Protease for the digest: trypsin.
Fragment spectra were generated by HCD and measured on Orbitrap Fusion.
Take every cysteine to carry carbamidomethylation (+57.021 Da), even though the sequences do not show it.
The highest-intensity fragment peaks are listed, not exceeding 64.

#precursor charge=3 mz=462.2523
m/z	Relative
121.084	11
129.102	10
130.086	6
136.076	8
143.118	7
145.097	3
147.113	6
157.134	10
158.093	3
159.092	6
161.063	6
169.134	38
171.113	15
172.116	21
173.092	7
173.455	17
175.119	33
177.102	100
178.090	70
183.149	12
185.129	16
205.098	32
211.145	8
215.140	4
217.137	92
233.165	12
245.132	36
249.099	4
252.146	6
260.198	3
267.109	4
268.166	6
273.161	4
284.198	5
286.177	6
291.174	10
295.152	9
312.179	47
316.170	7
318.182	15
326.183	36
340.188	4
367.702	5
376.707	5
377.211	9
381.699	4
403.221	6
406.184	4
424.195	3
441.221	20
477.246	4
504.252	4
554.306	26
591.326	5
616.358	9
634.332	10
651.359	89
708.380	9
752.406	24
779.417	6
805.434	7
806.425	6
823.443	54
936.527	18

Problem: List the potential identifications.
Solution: GFLMIATPLEHR
Certainty: high
Alternative assignments: nothing close

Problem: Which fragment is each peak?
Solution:
177.102  a2
217.137  int. LM-CO
651.359  y5
823.443  y7
312.179  y2
326.183  y5++
245.132  int. LM
175.119  y1
205.098  b2
554.306  y4
752.406  y6
441.221  y3
936.527  y8
185.129  int. IA
318.182  b3
183.149  int. PL-CO
634.332  y5-NH3
157.134  int. IA-CO
295.152  y2-NH3
211.145  int. PL
173.092  int. AT
805.434  y7-H2O
316.170  int. MIA
286.177  int. IAT
268.166  int. IAT-H2O
403.221  y7-H2O++
806.425  y7-NH3
376.707  y6++
367.702  y6-H2O++
249.099  int. EH-H2O
340.188  int. PLE
477.246  int. PLEH
267.109  int. EH
145.097  int. AT-CO
158.093  y1-NH3
424.195  y3-NH3

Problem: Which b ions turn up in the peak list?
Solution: b2 and b3.

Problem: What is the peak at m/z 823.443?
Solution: The peak at m/z 823.443 is assigned to y7, which represents the last 7 residues (ATPLEHR), charge 1+.

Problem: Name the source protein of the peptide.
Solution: UDP-N-acetylmuramoylalanine--D-glutamate ligase (murD, D5RBB3), residues 276 to 287.